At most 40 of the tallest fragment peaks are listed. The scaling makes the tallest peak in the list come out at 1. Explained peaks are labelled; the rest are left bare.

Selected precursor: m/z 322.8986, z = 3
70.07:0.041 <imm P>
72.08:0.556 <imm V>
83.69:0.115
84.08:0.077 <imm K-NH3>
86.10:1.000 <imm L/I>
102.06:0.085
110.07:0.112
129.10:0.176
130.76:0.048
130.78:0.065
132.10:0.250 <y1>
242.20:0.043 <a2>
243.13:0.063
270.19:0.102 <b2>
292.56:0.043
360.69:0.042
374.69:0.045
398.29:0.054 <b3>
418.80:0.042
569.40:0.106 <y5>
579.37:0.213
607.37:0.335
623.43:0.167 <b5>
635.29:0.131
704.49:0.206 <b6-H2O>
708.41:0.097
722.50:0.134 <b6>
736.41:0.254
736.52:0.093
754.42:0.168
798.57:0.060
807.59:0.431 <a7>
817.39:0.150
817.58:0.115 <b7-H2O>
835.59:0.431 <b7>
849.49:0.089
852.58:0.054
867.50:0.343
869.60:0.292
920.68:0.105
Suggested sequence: RLKPKVLL, near certain, 98%
Mods: none
Chemical formula: C46H87N13O9
Precursor error: -1.0 ppm
Bonds covered: 5 of 7
Organism: Homo sapiens
Measured neutral mass: 965.674 Da

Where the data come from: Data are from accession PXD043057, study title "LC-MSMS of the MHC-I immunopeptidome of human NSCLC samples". The biological source of the sample is Homo sapiens. Sample conditions: material: lung tumor tissue; clinical group: non-small cell lung carcinoma; extract: MHC class I immunoprecipitation (W6/32), eluted peptides. Digestion protocol: none (no protease). Spectrometer: orbitrap.